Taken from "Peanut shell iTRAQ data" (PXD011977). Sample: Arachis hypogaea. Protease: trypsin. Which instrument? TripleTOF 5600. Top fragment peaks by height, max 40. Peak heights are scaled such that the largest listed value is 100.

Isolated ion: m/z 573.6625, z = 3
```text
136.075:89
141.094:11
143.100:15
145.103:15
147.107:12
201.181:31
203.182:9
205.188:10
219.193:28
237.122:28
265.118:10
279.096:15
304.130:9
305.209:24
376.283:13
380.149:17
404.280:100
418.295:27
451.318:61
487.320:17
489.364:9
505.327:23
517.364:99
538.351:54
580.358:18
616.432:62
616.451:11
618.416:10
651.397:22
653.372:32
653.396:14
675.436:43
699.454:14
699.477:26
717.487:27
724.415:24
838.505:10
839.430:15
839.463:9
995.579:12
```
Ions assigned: 451.318 y1; 580.358 y2; 651.397 y3; 418.295 b1; 505.327 b2; 618.416 b3; 675.436 b4; 838.505 b5; 487.320 b2-H2O; 136.075 immonium Y
Peptide: [iTRAQ8plex]-LSIGYTEAEK[iTRAQ8plex]
P(correct): 0.99
Formula: C63[13C]14H127N17[15N]2O24 | Precursor error: -3.2 ppm | Bonds covered: 8 of 9 | Stretches of unproven order: T6-E7